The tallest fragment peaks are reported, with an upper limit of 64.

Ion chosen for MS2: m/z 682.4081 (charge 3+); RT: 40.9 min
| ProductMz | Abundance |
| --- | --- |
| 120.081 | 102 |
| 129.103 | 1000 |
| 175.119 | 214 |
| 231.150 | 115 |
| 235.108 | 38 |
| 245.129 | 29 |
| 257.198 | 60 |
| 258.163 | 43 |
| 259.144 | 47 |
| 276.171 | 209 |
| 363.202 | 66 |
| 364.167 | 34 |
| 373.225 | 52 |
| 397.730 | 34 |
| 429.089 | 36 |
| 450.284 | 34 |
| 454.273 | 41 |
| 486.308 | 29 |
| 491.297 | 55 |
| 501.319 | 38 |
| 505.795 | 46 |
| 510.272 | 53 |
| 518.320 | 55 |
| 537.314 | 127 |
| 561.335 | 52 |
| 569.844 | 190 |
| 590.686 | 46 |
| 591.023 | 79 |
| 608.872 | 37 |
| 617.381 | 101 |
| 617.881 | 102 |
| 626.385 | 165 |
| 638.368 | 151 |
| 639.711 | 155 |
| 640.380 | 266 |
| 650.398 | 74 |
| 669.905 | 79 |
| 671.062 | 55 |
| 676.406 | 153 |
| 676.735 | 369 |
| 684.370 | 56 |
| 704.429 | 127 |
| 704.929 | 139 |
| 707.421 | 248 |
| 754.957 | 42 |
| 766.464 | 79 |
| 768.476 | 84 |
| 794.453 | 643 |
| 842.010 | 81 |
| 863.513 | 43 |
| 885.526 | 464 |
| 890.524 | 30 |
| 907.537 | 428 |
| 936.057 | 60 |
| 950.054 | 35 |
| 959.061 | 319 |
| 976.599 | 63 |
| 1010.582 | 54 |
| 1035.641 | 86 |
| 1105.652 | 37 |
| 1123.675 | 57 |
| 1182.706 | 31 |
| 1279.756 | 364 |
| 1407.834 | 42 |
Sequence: KFSFKKPFKLSGLSFKR (confident)
PTMs: none
Formula: C100H157N25O21
Precursor error: +1.9 ppm
Matched intensity: 81%
Bond coverage: 15 of 16
Protein: MARCKS-related protein (MARCKSL1, P49006)
Species: Homo sapiens
Measured neutral mass: 2044.202 Da
Fragment annotation:
ion	m/z
imm(F)	120.081
y1	175.119
internal FS	235.108
internal PF	245.129
internal KK	257.198
b2-H2O	258.163
b2-NH3	259.144
b2	276.171
b3	363.202
internal KPF	373.225
y7(2+)	397.730
y3	450.284
y8(2+)	454.273
internal PFKL	486.308
internal SFKK	491.297
internal FKKP	501.319
b8(2+)	505.795
b4	510.272
y9(2+)	518.320
y4	537.314
b9-NH3(2+)	561.335
b9(2+)	569.844
y15(3+)	590.686
y15(3+) 13C	591.023
b10-H2O(2+)	617.381
b10-H2O(2+) 13C	617.881
b10(2+)	626.385
b5	638.368
y16(3+)	639.711
y11(2+)	640.380
y5	650.398
b11(2+)	669.905
precursor-H2O(3+)	676.406
precursor-NH3(3+)	676.735
y12(2+)	704.429
y12(2+) 13C	704.929
y6	707.421
b13(2+)	754.957
b6	766.464
y13(2+)	768.476
y7	794.453
y14(2+)	842.010
b7	863.513
y15(2+)	885.526
y8	907.537
b16(2+)	936.057
y16-H2O(2+)	950.054
y16(2+)	959.061
b8	1010.582
y9	1035.641
y10	1182.706
y11	1279.756

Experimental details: Sample from Homo sapiens. Proteins were subjected to digestion with trypsin. Fragmentation method: HCD.